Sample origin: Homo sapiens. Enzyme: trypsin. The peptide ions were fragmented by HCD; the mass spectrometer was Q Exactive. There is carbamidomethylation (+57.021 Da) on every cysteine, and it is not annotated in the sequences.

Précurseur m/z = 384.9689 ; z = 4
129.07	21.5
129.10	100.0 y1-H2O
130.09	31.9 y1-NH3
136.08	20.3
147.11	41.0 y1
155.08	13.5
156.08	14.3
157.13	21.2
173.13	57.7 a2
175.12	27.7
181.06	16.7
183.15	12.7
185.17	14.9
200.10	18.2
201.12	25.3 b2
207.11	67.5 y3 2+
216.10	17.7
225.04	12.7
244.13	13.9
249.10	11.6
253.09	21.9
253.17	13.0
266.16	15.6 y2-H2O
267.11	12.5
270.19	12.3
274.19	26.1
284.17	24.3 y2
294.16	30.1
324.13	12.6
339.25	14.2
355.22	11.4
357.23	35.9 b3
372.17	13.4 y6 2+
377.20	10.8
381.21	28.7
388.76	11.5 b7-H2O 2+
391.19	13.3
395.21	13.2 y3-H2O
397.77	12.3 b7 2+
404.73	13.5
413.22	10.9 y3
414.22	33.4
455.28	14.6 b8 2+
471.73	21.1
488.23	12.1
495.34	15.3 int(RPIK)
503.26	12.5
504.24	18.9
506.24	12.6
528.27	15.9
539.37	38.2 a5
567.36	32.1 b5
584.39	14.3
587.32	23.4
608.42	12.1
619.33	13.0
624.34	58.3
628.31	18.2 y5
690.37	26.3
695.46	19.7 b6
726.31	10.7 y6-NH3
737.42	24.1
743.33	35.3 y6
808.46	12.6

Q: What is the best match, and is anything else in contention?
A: SLRPIKVDSQEHK
Estimated confidence: near certain, 99%
Close rivals: nothing close

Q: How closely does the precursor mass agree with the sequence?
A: A theoretical m/z of 384.9678 puts the error at +2.9 ppm.

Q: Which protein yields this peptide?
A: Beta-crystallin B2 (CRYBB2, P43320), residues 96 to 108.